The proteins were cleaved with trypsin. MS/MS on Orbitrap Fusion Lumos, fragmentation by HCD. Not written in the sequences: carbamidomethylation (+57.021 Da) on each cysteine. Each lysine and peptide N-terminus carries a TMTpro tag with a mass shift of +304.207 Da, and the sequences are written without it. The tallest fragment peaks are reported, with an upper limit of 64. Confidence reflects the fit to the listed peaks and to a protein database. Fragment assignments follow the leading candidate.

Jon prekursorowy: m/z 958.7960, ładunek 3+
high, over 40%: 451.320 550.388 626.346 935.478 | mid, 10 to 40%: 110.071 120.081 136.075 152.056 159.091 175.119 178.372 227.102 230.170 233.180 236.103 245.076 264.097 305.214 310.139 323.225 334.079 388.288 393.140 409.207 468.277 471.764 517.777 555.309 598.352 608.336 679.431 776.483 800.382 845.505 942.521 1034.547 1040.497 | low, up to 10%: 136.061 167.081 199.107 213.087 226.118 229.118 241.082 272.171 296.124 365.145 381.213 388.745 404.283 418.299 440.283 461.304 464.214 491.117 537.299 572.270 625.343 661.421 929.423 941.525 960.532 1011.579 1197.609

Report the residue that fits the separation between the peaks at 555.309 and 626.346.
Observed difference: 71.037. Matching residue: alanine (A). Residue mass: 71.037.

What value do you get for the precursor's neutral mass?
Subtract 1.00728 from the m/z and multiply the result by 3: 2873.366 Da.

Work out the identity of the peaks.
451.320 -> y1 +K, 550.388 -> y2 +V, 679.431 -> y3 +E, 776.483 -> y4 +P, 388.745 -> y4++, 468.277 -> b1 +Y, 555.309 -> b2 +S, 626.346 -> b3 +A, 935.478 -> b6 +PPD, 1034.547 -> b7 +V, 1197.609 -> b8 +Y, 661.421 -> y3-H2O, 845.505 -> y5-H3PO4, 537.299 -> b2-H2O, 608.336 -> b3-H2O, 440.283 -> a1, 598.352 -> a3, 199.107 -> internal-PE-CO, 213.087 -> internal-PD, 227.102 -> internal-PE, 229.118 -> internal-LD, 245.076 -> internal-DE, 310.139 -> internal-PPD, 409.207 -> internal-PPDV, 572.270 -> internal-PPDVY, 136.075 -> imm. Y, 305.214 -> cleaved tag

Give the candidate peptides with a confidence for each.
1) YSAPPDVYLDEIPS(ph)S(ph)PEVK (0.98)

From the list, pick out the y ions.
y1, y2, y3 and y4.